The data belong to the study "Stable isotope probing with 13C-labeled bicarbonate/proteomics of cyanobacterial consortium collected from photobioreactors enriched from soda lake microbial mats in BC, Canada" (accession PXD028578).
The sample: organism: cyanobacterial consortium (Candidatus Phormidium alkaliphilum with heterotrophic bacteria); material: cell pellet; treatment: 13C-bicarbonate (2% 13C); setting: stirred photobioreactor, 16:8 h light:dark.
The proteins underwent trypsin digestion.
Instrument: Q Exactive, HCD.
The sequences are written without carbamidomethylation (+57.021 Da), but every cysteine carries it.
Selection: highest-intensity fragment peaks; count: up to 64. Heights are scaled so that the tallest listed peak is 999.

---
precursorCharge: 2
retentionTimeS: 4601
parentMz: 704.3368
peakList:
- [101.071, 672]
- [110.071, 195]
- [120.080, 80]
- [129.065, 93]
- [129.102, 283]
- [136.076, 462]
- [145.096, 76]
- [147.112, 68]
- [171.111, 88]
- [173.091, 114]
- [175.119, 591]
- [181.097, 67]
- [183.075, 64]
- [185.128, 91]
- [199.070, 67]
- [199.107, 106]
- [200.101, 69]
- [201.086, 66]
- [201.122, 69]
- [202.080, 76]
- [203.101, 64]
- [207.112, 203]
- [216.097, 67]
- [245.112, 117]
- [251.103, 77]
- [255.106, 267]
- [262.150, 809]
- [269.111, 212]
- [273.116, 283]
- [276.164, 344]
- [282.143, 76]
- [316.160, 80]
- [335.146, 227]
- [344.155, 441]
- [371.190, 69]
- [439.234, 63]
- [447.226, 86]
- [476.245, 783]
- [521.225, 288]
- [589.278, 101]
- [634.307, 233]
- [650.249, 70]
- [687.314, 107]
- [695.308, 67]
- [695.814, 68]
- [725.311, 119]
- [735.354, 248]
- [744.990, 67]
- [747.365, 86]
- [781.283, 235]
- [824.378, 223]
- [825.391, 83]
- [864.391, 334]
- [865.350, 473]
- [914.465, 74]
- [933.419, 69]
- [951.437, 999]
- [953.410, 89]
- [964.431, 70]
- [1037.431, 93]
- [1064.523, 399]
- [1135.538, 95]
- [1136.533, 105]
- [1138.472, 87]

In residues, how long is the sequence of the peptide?
Length: 14 residues.

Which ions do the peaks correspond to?
y1+ = 175.119, internal AL = 185.128, internal QA = 200.101, internal LS = 201.122, internal SQ = 216.097, b3-H2O+ = 255.106, y2+ = 262.150, b3+ = 273.116, a4+ = 316.160, b4+ = 344.155, b5-H2O+ = 439.234, y5+ = 521.225, y6+ = 634.307, prec-NH3++ = 695.814, y7+ = 735.354, y8+ = 864.391, y9-H2O+ = 933.419, y9+ = 951.437, y10+ = 1064.523, y11+ = 1135.538, y11+ isotope = 1136.533

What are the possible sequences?
GSQALSETLSGDSR
Estimated probability: 0.99

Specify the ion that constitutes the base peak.
m/z: 951.437 | Ion: y9+ | Description: the last 9 residues (SETLSGDSR), charge 1+

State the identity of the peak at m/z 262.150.
m/z 262.150 represents y2+, namely the last 2 residues (SR), charge 1+.

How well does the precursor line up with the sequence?
theoretical_mz=704.3392; error=-3.3 ppm.